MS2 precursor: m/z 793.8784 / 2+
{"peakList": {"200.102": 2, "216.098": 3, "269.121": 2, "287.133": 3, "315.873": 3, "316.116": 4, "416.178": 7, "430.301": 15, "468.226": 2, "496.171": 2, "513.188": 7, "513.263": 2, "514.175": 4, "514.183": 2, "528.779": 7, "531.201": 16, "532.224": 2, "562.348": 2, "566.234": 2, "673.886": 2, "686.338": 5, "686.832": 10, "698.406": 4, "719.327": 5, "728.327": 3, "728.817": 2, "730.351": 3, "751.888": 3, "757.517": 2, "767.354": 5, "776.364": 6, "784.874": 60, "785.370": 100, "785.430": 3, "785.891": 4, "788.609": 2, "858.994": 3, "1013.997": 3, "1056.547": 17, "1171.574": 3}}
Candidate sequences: {"QSAEDPSSSHMGIKI": "99%"}
PTMs: none; Mass error: +1.0 ppm; Matched intensity: 79%; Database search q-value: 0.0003; From protein: Seminal vesicle secretory protein 5 (Svs5, P30933); Location: 28-42; Organism: Mus musculus; Measured neutral mass: 1585.742 Da
Assignments:
430.301: y_4
698.406: y_6
785.430: y_7
1056.547: y_10
528.779: y_10++
1171.574: y_11
686.338: y_13++
216.098: b_2
287.133: b_3
416.178: b_4
531.201: b_5
728.327: b_14++
269.121: b_3-H2O
513.188: b_5-H2O
514.175: b_5-NH3
719.327: b_14-H2O++
784.874: precursor-H2O++
785.370: precursor-NH3++

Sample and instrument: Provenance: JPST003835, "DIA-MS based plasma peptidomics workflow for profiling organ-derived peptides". The sample originates from Mus musculus. Conditions of this sample: material: muscle; extract: endogenous peptide extract. There was no protease digestion in this experiment. Instrument for these spectra: timsTOF HT.